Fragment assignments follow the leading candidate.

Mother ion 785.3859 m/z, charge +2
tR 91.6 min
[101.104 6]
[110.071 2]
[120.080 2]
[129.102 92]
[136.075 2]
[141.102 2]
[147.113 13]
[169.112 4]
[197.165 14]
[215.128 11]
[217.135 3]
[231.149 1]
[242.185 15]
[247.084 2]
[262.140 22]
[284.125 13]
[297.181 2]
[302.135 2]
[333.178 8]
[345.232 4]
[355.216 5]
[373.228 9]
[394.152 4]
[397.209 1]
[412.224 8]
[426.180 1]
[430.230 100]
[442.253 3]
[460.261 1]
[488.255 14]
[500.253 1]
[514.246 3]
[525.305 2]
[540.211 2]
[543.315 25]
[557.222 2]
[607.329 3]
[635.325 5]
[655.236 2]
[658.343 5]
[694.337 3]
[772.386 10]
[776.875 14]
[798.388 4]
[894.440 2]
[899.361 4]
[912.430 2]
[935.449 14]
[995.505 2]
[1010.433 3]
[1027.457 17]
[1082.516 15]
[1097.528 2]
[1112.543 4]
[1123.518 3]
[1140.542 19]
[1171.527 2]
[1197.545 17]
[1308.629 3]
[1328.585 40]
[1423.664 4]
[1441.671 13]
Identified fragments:
m/z 120.08: Imm-F
m/z 129.10: y1-H2O
m/z 136.08: Imm-Y
m/z 147.11: y1
m/z 242.19: b2
m/z 262.14: y2
m/z 284.13: internal PAD
m/z 333.18: y3
m/z 345.23: a3
m/z 355.22: b3-H2O
m/z 373.23: b3
m/z 397.21: internal DLPA
m/z 412.22: y4-H2O
m/z 430.23: y4
m/z 460.26: a4
m/z 488.26: b4
m/z 525.31: y5-H2O
m/z 540.21: internal DFYN
m/z 543.32: y5
m/z 607.33: a5
m/z 635.33: b5
m/z 658.34: y6
m/z 772.39: y7
m/z 776.88: p-NH3 2+
m/z 798.39: b6
m/z 912.43: b7
m/z 935.45: y8
m/z 1010.43: b8-NH3
m/z 1027.46: b8
m/z 1082.52: y9
m/z 1112.54: a9
m/z 1123.52: b9-NH3
m/z 1140.54: b9
m/z 1197.55: y10
m/z 1308.63: b11
m/z 1328.59: y11
m/z 1423.66: b12
m/z 1441.67: y12
Interpretation: KIMDFYNDLPADK, probability 0.99
PTMs: none
Monoisotopic mass: 1568.7545 Da
Mass error: +1.8 ppm
Explained intensity: 87%
Bond coverage: 12 of 12
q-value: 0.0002
From protein: F-BAR domain-containing protein (HPBE_LOCUS9834, A0A3P7ZEG5)
Species: Heligmosomoides polygyrus
Neutral mass: 1568.757 Da

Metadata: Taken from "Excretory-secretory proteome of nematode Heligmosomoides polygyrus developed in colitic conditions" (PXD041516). The sample was taken from Heligmosomoides polygyrus bakeri. Peptides were generated by digestion with trypsin. Source instrument: LTQ Orbitrap Elite.